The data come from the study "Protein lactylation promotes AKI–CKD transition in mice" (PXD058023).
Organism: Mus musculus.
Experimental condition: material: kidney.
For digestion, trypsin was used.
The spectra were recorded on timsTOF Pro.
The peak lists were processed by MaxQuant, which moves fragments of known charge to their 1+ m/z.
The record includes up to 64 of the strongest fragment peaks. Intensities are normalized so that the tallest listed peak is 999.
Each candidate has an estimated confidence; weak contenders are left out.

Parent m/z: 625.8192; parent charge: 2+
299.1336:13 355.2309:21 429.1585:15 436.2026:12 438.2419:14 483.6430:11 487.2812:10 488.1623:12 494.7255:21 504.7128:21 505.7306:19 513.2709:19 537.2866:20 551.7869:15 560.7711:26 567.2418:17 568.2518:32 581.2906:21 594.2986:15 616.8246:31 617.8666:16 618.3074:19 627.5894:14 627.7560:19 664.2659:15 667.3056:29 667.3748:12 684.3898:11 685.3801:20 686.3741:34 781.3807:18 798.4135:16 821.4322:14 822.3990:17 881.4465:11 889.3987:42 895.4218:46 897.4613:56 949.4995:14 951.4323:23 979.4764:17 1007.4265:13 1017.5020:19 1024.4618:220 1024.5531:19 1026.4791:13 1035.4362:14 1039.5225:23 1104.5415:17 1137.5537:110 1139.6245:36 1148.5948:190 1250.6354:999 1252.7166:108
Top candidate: LIENK(+86.04)MSDSK
Assignment confidence: 0.90
Other candidates: none close
Formula: C52H91N13O20S
Theoretical neutral mass: 1249.6224 Da
Precursor mass error: +1.2 ppm
Explained intensity: 60%
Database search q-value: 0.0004
From protein: Endoplasmic reticulum resident protein 29 (Erp29, P57759)
Taxon: Mus musculus
Measured neutral mass: 1249.624 Da
Residues whose order the peaks leave open: S7-D8
Peaks accounted for: y4 436.2026 | y9-NH3 2+ 560.7711 | y5 567.2418 | prec-H2O 2+ 616.8246 | b5-NH3 667.3748 | b5 684.3898 | y6 781.3807 | b6-NH3 798.4135 | y7 895.4218 | y8-NH3 1007.4265 | b8 1017.5020 | y8 1024.4618 | b9 1104.5415 | y9 1137.5537 | prec 1250.6354